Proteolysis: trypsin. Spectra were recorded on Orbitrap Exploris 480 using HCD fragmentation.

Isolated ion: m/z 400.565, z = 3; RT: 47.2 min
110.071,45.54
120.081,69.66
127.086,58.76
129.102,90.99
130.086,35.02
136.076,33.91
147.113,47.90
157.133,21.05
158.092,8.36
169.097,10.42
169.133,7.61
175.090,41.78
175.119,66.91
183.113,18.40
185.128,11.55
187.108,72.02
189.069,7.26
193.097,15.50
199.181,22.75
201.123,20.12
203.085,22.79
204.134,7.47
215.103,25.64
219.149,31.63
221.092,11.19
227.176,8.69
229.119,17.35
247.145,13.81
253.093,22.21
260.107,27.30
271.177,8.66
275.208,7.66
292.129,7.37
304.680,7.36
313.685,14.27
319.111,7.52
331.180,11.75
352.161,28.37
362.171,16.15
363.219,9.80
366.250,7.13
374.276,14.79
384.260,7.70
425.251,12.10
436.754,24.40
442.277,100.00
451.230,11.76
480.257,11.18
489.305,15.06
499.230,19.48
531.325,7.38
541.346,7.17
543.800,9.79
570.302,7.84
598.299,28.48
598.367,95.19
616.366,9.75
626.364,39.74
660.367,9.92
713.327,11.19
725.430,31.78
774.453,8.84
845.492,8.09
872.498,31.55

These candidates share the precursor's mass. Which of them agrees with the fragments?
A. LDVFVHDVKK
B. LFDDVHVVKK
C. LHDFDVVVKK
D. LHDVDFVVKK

Candidate A. Series b and y, matched ions: 12 for A, 4 for B, 4 for C and 4 for D.

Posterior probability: 99%
Matched peaks: 147.113 -> y(1), 275.208 -> y(2), 374.276 -> y(3), 489.305 -> y(4), 626.364 -> y(5), 313.685 -> y(5)++, 725.430 -> y(6), 363.219 -> y(6)++, 872.498 -> y(7), 436.754 -> y(7)++, 543.800 -> y(9)++, 229.119 -> b(2), 129.102 -> y(1)-H2O, 130.086 -> y(1)-NH3, 304.680 -> y(5)-H2O++, 201.123 -> a(2), 352.161 -> int(VHD), 362.171 -> int(DVF), 451.230 -> int(VHDV), 480.257 -> int(HDVK), 499.230 -> int(FVHD), 110.071 -> imm. H, 120.081 -> imm. F